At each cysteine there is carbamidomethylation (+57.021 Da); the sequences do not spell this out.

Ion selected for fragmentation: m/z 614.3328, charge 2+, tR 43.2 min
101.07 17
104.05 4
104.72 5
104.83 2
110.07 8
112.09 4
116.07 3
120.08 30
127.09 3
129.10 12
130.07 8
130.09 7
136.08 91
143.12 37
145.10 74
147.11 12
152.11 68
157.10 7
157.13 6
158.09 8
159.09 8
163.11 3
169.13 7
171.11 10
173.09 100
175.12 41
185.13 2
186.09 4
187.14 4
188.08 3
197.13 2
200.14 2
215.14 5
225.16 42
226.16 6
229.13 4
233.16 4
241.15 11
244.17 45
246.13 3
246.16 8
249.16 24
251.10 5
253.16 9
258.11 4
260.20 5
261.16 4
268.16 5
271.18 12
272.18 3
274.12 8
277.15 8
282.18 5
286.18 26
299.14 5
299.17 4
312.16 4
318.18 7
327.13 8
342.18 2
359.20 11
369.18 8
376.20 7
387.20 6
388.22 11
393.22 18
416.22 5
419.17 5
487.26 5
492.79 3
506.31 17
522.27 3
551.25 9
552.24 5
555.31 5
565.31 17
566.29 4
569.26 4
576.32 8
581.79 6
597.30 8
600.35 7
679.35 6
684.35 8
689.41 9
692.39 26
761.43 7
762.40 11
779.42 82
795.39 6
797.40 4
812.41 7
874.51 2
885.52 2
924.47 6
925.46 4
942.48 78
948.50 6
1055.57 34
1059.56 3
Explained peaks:
175.12 y1+ +R
246.16 y2+ +A
393.22 y3+ +F
506.31 y4+ +L
692.39 y5+ +W
779.42 y6+ +S
942.48 y7+ +Y
1055.57 y8+ +L
173.09 b2+ +TA
286.18 b3+ +L
158.09 y1-NH3+
229.13 y2-NH3+
376.20 y3-NH3+
762.40 y6-NH3+
924.47 y7-H2O+
925.46 y7-NH3+
268.16 b3-H2O+
145.10 a2+
157.13 internal AL-CO
185.13 internal AL
233.16 internal LF-CO
246.13 internal SW-CO
249.16 internal LY-CO
251.10 internal YS
261.16 internal LF
274.12 internal SW
277.15 internal LY
387.20 internal SWL
112.09 imm(R-NH3)
120.08 imm(F)
136.08 imm(Y)
159.09 imm(W)
Possible peptides:
1. TALYSWLFAR (firm)
Modified residues: none
Elemental formula: C60H86N14O14
Explained intensity: 56%
Bonds covered: 8 of 9
Stretches of unproven order: T1-A2

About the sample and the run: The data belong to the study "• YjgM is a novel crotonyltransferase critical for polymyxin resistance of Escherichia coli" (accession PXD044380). In terms of species, the sample is from Escherichia coli. Peptides were produced with trypsin as the protease. The spectra come from Q Exactive, and fragmentation was by HCD.